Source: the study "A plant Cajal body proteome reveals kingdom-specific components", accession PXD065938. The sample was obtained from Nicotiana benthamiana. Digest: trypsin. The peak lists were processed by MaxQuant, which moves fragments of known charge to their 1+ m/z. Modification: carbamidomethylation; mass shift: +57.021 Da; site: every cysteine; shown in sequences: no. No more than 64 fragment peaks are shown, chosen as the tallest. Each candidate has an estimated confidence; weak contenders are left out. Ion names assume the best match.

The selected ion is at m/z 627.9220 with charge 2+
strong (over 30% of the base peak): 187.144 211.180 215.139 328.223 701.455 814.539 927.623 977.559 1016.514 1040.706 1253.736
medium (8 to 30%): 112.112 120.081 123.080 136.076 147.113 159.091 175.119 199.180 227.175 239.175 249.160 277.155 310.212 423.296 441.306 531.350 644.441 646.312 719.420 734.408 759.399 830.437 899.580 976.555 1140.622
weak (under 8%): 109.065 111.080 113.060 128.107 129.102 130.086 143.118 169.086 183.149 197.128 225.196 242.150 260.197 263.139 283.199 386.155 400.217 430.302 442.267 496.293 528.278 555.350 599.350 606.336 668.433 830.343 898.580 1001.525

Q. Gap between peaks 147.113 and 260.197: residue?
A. Measured gap 113.084 versus residue mass 113.084: a match to leucine or isoleucine (L/I).

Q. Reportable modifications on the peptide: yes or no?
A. No modification to report.

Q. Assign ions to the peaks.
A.
ion	m/z
y1-H2O	129.102
y1-NH3	130.086
y1	147.113
a2	187.144
b2-H2O	197.128
int LL-CO	199.180
b2	215.139
int LL	227.175
y2	260.197
b3-H2O	310.212
b3	328.223
b4-H2O	423.296
y4	430.302
b4	441.306
y5	531.350
y7	701.455
y8	814.539
y9	927.623
y10	1040.706

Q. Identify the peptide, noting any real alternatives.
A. TLLLLGITGILK
Assignment confidence: 99%

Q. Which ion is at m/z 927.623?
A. What appears at m/z 927.623 is y9, namely the last 9 residues (LLGITGILK), charge 1+.